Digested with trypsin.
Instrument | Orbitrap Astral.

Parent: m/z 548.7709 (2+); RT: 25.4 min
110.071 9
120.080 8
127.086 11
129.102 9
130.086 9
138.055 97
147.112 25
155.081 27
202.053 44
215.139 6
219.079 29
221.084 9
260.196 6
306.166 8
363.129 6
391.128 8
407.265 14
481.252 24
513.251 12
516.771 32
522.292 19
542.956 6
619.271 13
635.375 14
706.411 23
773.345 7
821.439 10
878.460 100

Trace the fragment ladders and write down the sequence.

Precursor: m/z 548.7709; charge: 2+; neutral mass: 1095.527 Da.

Here is the y series, read from the C-terminus and starting from water plus a proton (19.018):
y1 147.112: +128.094 = K
y2 260.196: +113.084 = L/I
y3 407.265: +147.069 = F
y4 522.292: +115.027 = D
y5 635.375: +113.083 = L/I
y6 706.411: +71.036 = A
y7 821.439: +115.028 = D
y8 878.460: +57.021 = G
MH+ exceeds the last y ion by 218.07, corresponding to a gap that could be A + M(+15.99), or M + S

Starting from a proton (1.007), the b series reads from the N-terminus:
b2 219.079: +218.072 = a gap that could be A + M(+15.99), or M + S
b4 391.128: +172.049 = a gap that could be D + G

These steps get as far as {218.072}GDALDFLK, leaving the gaps open. Each L may be isoleucine.

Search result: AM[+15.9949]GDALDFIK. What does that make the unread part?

218.072 = AM[+15.9949] (calculated 218.073)
Total: 1095.527 Da calculated, 1095.527 Da from the precursor.

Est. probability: 99%
Peaks accounted for:
m/z 120.080: immonium F
m/z 129.102: y1-H2O
m/z 130.086: y1-NH3
m/z 147.112: y1
m/z 155.081: b2-CH4SO
m/z 219.079: b2
m/z 260.196: y2
m/z 391.128: b4
m/z 407.265: y3
m/z 481.252: y9-CH4SO^2+
m/z 513.251: y9^2+
m/z 516.771: prec-CH4SO^2+
m/z 522.292: y4
m/z 635.375: y5
m/z 706.411: y6
m/z 773.345: b8-CH4SO
m/z 821.439: y7
m/z 878.460: y8